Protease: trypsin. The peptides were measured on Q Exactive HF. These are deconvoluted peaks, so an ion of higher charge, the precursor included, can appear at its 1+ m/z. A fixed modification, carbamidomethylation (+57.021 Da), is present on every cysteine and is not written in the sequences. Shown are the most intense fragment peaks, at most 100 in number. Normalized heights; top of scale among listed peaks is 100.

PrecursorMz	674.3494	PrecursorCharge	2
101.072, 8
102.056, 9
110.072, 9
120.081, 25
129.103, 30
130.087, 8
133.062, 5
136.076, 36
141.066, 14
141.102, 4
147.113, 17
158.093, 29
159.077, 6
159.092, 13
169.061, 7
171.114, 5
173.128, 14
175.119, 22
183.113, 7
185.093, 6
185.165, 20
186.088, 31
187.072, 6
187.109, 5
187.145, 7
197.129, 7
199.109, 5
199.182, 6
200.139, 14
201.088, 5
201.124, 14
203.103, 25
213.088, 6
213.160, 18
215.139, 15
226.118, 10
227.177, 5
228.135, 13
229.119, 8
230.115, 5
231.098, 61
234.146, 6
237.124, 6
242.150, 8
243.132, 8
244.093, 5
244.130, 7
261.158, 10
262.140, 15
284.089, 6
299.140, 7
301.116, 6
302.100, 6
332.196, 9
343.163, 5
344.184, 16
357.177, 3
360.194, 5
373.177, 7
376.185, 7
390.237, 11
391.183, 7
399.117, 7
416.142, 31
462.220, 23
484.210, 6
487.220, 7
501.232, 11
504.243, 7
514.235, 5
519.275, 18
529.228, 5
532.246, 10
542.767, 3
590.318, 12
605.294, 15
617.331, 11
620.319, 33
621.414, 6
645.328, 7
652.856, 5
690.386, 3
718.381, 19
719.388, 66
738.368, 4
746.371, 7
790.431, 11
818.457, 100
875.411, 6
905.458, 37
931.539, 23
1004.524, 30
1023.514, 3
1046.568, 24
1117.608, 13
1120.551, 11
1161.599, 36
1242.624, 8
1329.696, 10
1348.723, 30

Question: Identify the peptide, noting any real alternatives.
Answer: TEIVDSIAEGVSK (prob. 90%)

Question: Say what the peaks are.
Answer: 147.11 [y(1)], 234.15 [y(2)], 390.24 [y(4)], 519.28 [y(5)], 590.32 [y(6)], 790.43 [y(8)], 905.46 [y(9)], 1004.52 [y(10)], 1117.61 [y(11)], 231.10 [b(2)], 344.18 [b(3)], 129.10 [y(1)-18], 130.09 [y(1)-17], 213.09 [b(2)-18], 203.10 [a(2)], 102.06 [E immonium]

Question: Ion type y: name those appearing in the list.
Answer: y1, y2, y4, y5, y6, y8, y9, y10 and y11.

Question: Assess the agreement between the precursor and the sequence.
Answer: Theoretical m/z 674.3537; mass error -6.4 ppm.